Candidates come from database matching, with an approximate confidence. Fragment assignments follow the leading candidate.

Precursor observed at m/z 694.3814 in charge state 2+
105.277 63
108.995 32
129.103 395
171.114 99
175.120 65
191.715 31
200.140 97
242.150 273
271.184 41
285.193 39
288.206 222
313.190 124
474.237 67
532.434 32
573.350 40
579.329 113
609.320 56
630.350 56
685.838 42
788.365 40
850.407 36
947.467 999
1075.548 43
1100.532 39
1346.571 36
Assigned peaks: 175.120 [y1 +R], 288.206 [y2 +L], 850.407 [y8], 947.467 [y9 +P], 474.237 [y9²⁺], 1075.548 [y10 +K], 609.320 [y12²⁺ +AA], 171.114 [b2 +AV], 242.150 [b3 +A], 313.190 [b4 +A], 1100.532 [b12], 285.193 [a4], 200.140 [internal AK]
Putative peptide: AVAAKPGMTSADLR
Est. probability: 90%
Not ruled out: n/a
PTMs: none | Formula: C58H102N18O19S | Mass error: +13.9 ppm | Explained intensity: 70% | Cleavages seen: 7 of 13 | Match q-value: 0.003 | Observed mass: 1386.748 Da | Order not fixed by the main ion series: A1-V2, G7-D12

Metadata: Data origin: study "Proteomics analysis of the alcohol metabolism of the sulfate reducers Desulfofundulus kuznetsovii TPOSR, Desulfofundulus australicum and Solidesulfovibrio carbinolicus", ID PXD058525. Sample details: material: cells; genotype: wild type; treatment: electron donor: methanol; dose: 20 mM; medium: sulfate basal medium with cobalt and vitamin B12; time: mid-exponential phase. Enzyme: trypsin. For these measurements the instrument was Orbitrap Exploris 480 and fragmentation was done by HCD.